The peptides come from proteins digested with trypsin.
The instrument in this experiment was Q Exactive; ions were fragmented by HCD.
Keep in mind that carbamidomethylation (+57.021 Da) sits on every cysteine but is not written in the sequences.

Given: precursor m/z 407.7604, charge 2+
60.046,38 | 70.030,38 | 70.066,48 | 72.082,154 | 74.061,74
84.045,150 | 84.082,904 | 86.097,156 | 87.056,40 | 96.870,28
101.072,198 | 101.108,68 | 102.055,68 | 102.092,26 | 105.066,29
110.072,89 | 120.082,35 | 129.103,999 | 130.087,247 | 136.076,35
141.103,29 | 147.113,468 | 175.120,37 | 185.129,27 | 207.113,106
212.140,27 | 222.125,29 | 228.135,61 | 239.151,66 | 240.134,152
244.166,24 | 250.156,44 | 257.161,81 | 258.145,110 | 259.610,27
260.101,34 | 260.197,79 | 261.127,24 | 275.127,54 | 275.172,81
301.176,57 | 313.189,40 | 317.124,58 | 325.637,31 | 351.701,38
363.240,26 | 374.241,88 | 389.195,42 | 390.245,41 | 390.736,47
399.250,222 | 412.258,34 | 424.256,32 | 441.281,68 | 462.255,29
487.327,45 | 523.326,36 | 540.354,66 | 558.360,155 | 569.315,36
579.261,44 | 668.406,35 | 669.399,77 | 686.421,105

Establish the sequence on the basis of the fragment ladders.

Precursor m/z 407.7604 at 2+ works out to 813.506 Da neutral mass.

We read the y series from the C-terminus, starting from water plus a proton (19.018):
y1 147.113: +128.095 = K
y2 275.172: +128.059 = Q
y3 374.241: +99.069 = V
y4 487.327: +113.086 = L/I
y5 558.360: +71.033 = A
y6 686.421: +128.061 = Q
Difference between MH+ and the last y ion: 128.09 = K

The b series goes from the N-terminus, and its starting value is a proton (1.007):
b2 257.161: +256.154 = a gap that could be K + Q
b4 441.281: +184.120 = a gap that could be A + L/I
b5 540.354: +99.073 = V
b6 668.406: +128.052 = Q
From the final b ion to the full peptide (MH+, water subtracted): 128.10 = K

KQAIVQK matches; calculated mass 813.507 Da. The ladders do not distinguish L from I.

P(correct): 99%
Fragment matches:
y1-H2O	129.103
immonium K-NH3	84.082
y1	147.113
y1-NH3	130.087
precursor-NH3++	399.250
immonium Q	101.072
immonium L/I	86.097
y5	558.360
immonium V	72.082
b2-NH3	240.134
immonium Q-NH3	84.045
y2-NH3	258.145
y6	686.421
y3	374.241
y2	275.172
b2	257.161
y6-NH3	669.399
b4	441.281
a1	101.108
b5	540.354
b2-H2O	239.151
y4	487.327
internal QAI	313.189
b5-NH3	523.326
b6	668.406
internal QAIV	412.258
b4-NH3	424.256
b4-H2O++	212.140
y4++	244.166